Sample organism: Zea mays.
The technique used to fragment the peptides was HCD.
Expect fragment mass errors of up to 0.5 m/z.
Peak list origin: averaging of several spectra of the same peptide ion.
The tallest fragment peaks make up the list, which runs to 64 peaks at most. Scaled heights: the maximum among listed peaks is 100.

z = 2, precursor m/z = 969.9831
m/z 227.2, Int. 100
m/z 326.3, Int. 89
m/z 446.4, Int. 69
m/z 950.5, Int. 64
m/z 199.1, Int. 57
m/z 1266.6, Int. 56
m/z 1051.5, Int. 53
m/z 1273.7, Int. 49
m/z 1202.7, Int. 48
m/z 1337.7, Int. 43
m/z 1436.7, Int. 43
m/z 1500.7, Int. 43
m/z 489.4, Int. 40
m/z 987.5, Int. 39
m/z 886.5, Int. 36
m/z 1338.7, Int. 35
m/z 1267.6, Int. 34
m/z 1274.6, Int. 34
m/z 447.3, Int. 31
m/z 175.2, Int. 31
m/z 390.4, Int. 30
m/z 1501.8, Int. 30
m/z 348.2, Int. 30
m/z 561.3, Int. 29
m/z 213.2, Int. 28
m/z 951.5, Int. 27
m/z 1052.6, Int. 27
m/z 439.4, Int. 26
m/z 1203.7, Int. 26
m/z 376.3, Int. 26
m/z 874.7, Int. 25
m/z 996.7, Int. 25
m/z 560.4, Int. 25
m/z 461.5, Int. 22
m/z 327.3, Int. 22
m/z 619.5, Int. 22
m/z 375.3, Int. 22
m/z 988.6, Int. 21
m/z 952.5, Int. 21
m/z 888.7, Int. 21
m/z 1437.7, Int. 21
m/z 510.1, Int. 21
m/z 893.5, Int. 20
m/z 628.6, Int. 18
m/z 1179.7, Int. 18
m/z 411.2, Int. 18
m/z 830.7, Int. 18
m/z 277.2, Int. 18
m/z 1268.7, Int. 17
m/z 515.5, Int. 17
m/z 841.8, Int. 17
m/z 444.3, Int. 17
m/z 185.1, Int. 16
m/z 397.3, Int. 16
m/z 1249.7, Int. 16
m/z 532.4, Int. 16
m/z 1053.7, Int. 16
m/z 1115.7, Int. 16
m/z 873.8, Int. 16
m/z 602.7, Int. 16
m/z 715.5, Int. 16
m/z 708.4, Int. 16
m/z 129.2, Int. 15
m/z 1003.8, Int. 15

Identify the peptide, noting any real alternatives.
{"LLVLYASQTGNAM[+15.9949]DAAER": "very strong, 99%"}

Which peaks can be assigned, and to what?
175.2 y1 +R, 375.3 y3 +AE, 446.4 y4 +A, 561.3 y5 +D, 708.4 y6 +M[+15.9949], 893.5 y8 +NA, 950.5 y9 +G, 1051.5 y10 +T, 1179.7 y11 +Q, 1266.6 y12 +S, 1337.7 y13 +A, 1500.7 y14 +Y, 227.2 b2 +LL, 326.3 b3 +V, 439.4 b4 +L, 888.7 b8, 1249.7 y12-NH3, 199.1 a2, 951.5 y9 13C, 1052.6 y10 13C, 1267.6 y12 13C, 1338.7 y13 13C, 1501.8 y14 13C

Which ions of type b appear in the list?
b2, b3, b4 and b8.